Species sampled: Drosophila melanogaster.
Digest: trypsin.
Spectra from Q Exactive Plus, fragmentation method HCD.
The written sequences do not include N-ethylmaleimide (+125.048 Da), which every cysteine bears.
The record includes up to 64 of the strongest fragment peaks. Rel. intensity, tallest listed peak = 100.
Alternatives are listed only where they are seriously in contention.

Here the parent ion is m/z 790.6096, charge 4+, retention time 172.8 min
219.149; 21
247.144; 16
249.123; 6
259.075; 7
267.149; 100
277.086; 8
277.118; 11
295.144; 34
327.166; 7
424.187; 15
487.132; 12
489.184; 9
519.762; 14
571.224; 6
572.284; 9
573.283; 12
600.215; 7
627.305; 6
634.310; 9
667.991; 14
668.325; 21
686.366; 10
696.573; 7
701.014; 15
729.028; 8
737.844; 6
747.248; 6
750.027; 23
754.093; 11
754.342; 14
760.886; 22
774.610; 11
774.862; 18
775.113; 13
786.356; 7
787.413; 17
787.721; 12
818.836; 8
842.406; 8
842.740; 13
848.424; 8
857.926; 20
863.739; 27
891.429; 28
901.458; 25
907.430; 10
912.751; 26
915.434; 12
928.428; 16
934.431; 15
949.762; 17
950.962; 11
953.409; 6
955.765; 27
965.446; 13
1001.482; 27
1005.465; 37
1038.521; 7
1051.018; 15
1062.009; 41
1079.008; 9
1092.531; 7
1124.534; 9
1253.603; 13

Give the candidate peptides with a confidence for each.
FFEM[+15.9949]CLM[+15.9949]VTADHGPAVSGAHNTIVCAR
Match confidence: firm, 99%

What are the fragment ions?
249.12 is internal FE-28, 259.08 is internal EM[+15.9949]-18, 267.15 is a2, 277.09 is internal EM[+15.9949], 277.12 is internal FE, 295.14 is b2, 424.19 is b3, 489.18 is internal M[+15.9949]CL, 519.76 is y8^2+, 571.22 is b4, 572.28 is y16^3+, 573.28 is y4, 627.31 is y11^2+, 634.31 is y18^3+, 667.99 is y19^3+, 668.33 is y12-17^2+, 686.37 is y5, 701.01 is y20^3+, 750.03 is y21^3+, 760.89 is y14^2+, 774.61 is precursor-64^4+, 774.86 is precursor-64^4+ 13C, 775.11 is precursor-64^4+ 13C2, 786.36 is precursor-17^4+, 787.41 is y6, 787.72 is y22^3+, 857.93 is y16^2+, 863.74 is y23^3+, 901.46 is y7, 912.75 is y24^3+, 915.43 is y17^2+, 950.96 is y18^2+, 955.77 is y25^3+, 1001.48 is y19^2+, 1038.52 is y8, 1051.02 is y20^2+, 1092.53 is y9-17, 1124.53 is y21^2+, 1253.60 is y11

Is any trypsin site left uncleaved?
Zero.